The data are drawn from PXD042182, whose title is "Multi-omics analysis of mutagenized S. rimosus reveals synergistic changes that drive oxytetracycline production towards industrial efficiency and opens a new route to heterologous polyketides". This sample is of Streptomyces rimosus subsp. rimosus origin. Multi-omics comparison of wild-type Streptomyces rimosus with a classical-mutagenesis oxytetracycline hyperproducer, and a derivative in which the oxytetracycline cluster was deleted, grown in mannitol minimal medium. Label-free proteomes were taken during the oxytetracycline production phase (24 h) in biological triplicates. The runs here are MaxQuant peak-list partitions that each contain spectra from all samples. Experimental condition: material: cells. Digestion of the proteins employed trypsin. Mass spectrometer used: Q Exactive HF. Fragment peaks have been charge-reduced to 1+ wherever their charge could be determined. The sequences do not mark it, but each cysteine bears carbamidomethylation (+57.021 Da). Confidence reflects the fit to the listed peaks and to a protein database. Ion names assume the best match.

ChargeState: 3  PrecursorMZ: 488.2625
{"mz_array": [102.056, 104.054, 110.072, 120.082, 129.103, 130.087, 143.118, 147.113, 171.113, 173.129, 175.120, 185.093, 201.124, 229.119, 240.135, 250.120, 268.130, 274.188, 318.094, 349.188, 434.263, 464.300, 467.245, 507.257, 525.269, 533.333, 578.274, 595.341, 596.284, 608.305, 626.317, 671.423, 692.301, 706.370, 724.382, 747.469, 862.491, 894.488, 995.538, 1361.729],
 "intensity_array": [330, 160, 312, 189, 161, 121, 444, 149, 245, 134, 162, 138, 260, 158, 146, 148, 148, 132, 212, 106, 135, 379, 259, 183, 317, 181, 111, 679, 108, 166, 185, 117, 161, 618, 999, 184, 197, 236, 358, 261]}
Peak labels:
y1 +R: 175.12
y13: 1361.73
b2-H2O: 185.09
imm. E: 102.06
Peptide candidates: {"TTARTSSEGRAVAR": "60%"}
Measured neutral mass: 1461.766 Da